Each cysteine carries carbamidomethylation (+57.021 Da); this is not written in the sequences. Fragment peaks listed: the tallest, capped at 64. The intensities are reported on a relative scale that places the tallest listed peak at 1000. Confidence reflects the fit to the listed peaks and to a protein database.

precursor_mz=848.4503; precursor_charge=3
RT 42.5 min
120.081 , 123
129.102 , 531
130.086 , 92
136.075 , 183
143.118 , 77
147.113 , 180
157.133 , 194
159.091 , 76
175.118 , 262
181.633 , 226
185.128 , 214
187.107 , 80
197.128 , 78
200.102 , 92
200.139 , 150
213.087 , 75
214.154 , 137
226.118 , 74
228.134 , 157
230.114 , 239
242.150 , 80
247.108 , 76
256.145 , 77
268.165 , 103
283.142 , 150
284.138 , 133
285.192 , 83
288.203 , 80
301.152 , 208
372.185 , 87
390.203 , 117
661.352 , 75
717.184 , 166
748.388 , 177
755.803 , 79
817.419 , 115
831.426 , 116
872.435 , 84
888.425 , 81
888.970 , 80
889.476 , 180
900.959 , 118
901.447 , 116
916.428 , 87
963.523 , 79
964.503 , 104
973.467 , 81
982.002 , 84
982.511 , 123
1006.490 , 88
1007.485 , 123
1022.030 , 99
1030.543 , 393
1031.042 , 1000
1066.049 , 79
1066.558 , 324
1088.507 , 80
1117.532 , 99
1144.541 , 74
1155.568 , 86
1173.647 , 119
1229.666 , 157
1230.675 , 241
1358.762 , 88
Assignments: y1-H2O (129.10); y1-NH3 (130.09); y1 (147.11); a2 (157.13); immonium W (159.09); b2 (185.13); b3-H2O (268.17); y6 (661.35); y7 (748.39); b17-H2O 2+ (889.48); y12 (1229.67)
Likeliest peptide: LATQAPWSTTEKGPLTISAQESVK
Assignment confidence: 0.60
Precursor neutral mass: 2542.329 Da

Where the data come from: Taxon: Mus musculus. Digestion was done with trypsin. MS/MS on Orbitrap Eclipse, fragmentation by HCD.